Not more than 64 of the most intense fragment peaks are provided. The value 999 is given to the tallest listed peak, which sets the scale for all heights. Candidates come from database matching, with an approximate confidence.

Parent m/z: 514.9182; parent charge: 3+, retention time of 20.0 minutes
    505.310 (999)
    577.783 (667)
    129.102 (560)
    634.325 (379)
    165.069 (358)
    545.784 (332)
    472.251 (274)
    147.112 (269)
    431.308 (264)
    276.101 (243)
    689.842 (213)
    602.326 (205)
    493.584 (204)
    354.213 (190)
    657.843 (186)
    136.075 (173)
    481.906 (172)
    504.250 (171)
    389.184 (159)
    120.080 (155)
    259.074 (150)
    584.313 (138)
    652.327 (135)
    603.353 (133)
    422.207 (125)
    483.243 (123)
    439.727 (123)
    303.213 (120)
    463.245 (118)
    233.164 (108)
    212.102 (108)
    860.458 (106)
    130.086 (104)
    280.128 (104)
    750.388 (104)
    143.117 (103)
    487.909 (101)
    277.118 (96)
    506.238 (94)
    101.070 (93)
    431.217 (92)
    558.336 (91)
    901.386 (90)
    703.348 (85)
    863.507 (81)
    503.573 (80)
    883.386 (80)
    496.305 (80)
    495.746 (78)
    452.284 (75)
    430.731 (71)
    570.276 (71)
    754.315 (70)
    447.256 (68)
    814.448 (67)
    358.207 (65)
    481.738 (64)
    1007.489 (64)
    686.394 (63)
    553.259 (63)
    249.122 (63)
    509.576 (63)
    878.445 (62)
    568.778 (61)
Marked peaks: y1 at 147.112, y2 at 303.213, y3 at 431.308, y5 at 603.353, y6 at 750.388, y7 at 878.445, y7^2 at 439.727, y8 at 1007.489, y8^2 at 504.250, y9^2 at 577.783, y10^2 at 634.325, b2 at 276.101, b3 at 389.184, y1-H2O at 129.102, y1-NH3 at 130.086, y6-CH4SO at 686.394, y7-CH4SO at 814.448, y7-NH3^2 at 431.217, y8-CH4SO^2 at 472.251, y9-CH4SO^2 at 545.784, y9-H2O^2 at 568.778, y10-CH4SO^2 at 602.326, y11-NH3^2 at 689.842, b2-CH4SO at 212.102, b2-NH3 at 259.074, parent-CH4SO^3 at 493.584, immonium Q at 101.070, immonium F at 120.080
Possible identities:
#1 M(ox)QIFEQM(ox)GDKRK [near certain, 99%]
PTMs: oxidation on M1 and oxidation on M7; Elemental formula: C64H107N19O21S2; Theoretical neutral mass: 1541.7330 Da; Precursor error: -0.2 ppm; Explained intensity: 53%; Cleavages seen: 9 of 11; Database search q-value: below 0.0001; Neutral mass: 1541.733 Da

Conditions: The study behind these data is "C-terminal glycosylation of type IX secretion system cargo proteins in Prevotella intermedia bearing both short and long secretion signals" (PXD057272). Species: Prevotella intermedia ATCC 25611 = DSM 20706. Sample conditions: strain: ATCC 25611; medium: brain-heart infusion and tryptic soy broth with hemin, vitamin K and cysteine; time: 24 h growth. Digested with trypsin. Instrument used: Orbitrap Fusion Lumos.